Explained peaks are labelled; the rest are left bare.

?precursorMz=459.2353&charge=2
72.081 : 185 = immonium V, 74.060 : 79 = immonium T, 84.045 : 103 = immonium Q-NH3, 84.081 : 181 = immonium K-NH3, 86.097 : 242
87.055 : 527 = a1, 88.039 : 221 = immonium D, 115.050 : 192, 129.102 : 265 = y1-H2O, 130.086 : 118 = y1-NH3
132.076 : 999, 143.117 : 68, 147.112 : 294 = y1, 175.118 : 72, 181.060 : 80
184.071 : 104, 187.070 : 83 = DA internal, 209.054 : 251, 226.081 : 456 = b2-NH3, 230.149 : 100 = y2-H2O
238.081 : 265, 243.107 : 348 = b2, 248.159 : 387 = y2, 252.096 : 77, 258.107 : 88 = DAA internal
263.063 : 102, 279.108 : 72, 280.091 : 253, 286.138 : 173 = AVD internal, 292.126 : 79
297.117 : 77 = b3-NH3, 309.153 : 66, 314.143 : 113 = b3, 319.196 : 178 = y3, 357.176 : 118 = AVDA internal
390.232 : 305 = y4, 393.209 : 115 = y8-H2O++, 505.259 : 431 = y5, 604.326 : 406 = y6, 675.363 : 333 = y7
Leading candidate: NQAVDAATK [99%]
Molecular formula: C37H64N12O15
Calculated monoisotopic mass: 916.4614 Da
Cleavages seen: 7 of 8
Protein: HEAT repeat domain-containing protein (NITMOv2_4500, A0A0K2GJ22)
Location: 83-91
Species: Nitrospira moscoviensis
Precursor neutral mass: 916.456 Da
Residues the ladder does not order: N1-Q2

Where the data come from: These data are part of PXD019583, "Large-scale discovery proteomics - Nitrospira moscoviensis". In terms of species, the sample is from Nitrospira moscoviensis. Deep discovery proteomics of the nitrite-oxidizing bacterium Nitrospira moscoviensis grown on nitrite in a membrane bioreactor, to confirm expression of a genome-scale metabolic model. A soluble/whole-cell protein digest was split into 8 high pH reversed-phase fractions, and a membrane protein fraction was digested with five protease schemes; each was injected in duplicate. Sample conditions: run type: fraction series; strain: M-1; genome: NZ_CP011801.1; material: cells; medium: NOB mineral salts medium with nitrite; setting: membrane bioreactor, steady state; extract: soluble protein fraction, high pH reversed-phase fractionated; fraction: high pH fraction 1. The proteins underwent trypsin digestion. Measurements were performed with Q Exactive as the instrument.